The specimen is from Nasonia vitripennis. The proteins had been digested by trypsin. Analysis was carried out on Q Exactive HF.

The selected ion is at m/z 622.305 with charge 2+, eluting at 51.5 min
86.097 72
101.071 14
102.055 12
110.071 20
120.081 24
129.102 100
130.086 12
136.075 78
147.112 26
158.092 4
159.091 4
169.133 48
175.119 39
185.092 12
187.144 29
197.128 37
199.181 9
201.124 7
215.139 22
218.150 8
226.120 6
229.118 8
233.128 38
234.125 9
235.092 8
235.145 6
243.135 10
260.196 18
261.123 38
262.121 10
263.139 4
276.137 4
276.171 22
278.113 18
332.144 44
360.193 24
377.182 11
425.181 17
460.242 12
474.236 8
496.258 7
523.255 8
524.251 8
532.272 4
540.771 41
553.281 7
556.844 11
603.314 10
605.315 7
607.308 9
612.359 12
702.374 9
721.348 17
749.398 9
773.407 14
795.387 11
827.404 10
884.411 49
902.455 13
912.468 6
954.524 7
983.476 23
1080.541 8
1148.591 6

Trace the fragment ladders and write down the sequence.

The precursor has m/z 622.305 and charge 2+, which gives a neutral mass of 1242.595 Da.

Series: y; read from: C-terminus; start: water plus a proton (19.018):
y2 235.092: +216.074 = perhaps D + T, or E + S (order unknown)
y3 332.144: +97.052 = P
y4 460.242: +128.098 = K
y5 607.308: +147.066 = F
y6 721.348: +114.040 = N
y7 884.411: +163.063 = Y
y8 983.476: +99.065 = V
y9 1080.541: +97.065 = P
From the last y ion to the whole peptide (MH+): 163.06 = Y

Start at 1.007 (a proton) and follow the b series from the N-terminus:
b2 261.123: +260.116 = perhaps L/I + M(+15.99), or P + Y (order unknown)
b3 360.193: +99.070 = V
b4 523.255: +163.062 = Y
b 912.468: +389.213 = a gap, not read here
Between the last b ion and the whole peptide (MH+ - H2O): 313.12 = a gap, not read here

So far the sequence reads YPVYNFKP[gap 216.074], with masses in place of the unread parts.

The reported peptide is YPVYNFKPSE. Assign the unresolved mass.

Gap 216.074 -> SE (216.075)
Whole peptide: calculated 1242.592 Da, measured 1242.595.

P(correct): 0.99
Matched peaks:
235.092  y2
332.144  y3
460.242  y4
607.308  y5
721.348  y6
884.411  y7
983.476  y8
1080.541  y9
540.771  y9^2
261.123  b2
360.193  b3
523.255  b4
912.468  b7
496.258  b8-H2O^2
233.128  a2
377.182  internal-VYN
425.181  internal-YNF
474.236  internal-PVYN
524.251  internal-VYNF
553.281  internal-YNFK
749.398  internal-PVYNFK
102.055  immonium E
120.081  immonium F
136.075  immonium Y